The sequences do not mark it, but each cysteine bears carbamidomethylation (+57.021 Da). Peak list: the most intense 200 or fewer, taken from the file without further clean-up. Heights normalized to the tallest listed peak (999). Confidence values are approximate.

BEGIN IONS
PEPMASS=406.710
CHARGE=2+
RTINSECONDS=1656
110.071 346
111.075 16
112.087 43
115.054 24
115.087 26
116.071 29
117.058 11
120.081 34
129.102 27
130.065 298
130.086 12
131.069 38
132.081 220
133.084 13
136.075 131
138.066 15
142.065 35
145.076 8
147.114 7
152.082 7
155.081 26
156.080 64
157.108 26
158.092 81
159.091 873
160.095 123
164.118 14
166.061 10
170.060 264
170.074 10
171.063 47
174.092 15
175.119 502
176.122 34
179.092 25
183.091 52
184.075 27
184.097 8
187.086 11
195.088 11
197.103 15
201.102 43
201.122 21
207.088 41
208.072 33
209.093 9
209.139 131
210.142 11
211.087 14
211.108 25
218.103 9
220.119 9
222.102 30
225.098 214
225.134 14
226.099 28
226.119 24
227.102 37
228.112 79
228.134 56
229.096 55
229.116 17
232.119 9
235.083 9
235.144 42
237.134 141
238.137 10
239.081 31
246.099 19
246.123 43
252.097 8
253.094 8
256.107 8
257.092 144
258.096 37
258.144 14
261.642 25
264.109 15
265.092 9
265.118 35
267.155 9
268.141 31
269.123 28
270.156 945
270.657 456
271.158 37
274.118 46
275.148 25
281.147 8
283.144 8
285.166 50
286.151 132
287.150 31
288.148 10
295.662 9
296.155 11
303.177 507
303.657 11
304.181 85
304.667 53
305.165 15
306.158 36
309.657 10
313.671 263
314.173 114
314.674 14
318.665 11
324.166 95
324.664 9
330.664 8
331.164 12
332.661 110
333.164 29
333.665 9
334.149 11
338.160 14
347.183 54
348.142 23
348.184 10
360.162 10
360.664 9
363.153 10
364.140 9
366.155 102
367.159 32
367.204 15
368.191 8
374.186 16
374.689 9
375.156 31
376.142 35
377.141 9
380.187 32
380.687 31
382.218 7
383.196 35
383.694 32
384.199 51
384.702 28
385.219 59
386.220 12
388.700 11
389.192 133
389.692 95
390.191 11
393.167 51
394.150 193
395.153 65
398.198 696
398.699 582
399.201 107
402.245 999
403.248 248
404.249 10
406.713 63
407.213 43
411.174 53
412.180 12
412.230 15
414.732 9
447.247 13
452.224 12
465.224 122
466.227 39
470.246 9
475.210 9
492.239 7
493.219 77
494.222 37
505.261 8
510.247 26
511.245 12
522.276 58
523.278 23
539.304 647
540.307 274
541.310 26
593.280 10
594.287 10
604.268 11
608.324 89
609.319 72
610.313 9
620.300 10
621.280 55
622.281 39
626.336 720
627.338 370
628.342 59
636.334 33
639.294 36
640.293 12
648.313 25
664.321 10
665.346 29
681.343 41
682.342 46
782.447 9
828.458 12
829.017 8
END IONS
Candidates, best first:
* WSHVQR (very high)
Modifications: none
Monoisotopic mass: 811.4089 Da
Share of listed intensity explained: 71%
Bonds covered: 5 of 5
Order not shown by the fragments: none
Matched peaks:
mz,ion
110.071,imm. H
111.075,imm. H iso1
112.087,imm. R-NH3
157.108,y1-H2O
158.092,y1-NH3
159.091,imm. W
160.095,imm. W iso1
175.119,y1
176.122,y1 iso1
197.103,int. SH-CO
207.088,int. SH-H2O
209.139,int. HV-CO
210.142,int. HV-CO iso1
225.098,int. SH
226.099,int. SH iso1
228.134,int. VQ
237.134,int. HV
238.137,int. HV iso1
246.123,a2
256.107,b2-H2O
261.642,y4-NH3(2+)
270.156,y4(2+)
270.657,y4(2+) iso1
271.158,y4(2+) iso2
274.118,b2
285.166,y2-H2O
286.151,y2-NH3
303.177,y2
304.181,y2 iso1
304.667,y5-H2O(2+)
305.165,y5-H2O(2+) iso1
306.158,int. SHV-H2O
313.671,y5(2+)
314.173,y5(2+) iso1
314.674,y5(2+) iso2
324.166,int. SHV
385.219,y3-NH3
386.220,y3-NH3 iso1
393.167,b3-H2O
398.198,p-NH3(2+)
398.699,p-NH3(2+) iso1
399.201,p-NH3(2+) iso2
402.245,y3
403.248,y3 iso1
404.249,y3 iso2
406.713,p(2+)
407.213,p(2+) iso1
411.174,b3
412.180,b3 iso1
452.224,int. SHVQ
492.239,b4-H2O
510.247,b4
522.276,y4-NH3
523.278,y4-NH3 iso1
539.304,y4
540.307,y4 iso1
541.310,y4 iso2
608.324,y5-H2O
621.280,b5-NH3
622.281,b5-NH3 iso1
626.336,y5
627.338,y5 iso1
628.342,y5 iso2

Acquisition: Species: Homo sapiens. Fragmentation = HCD.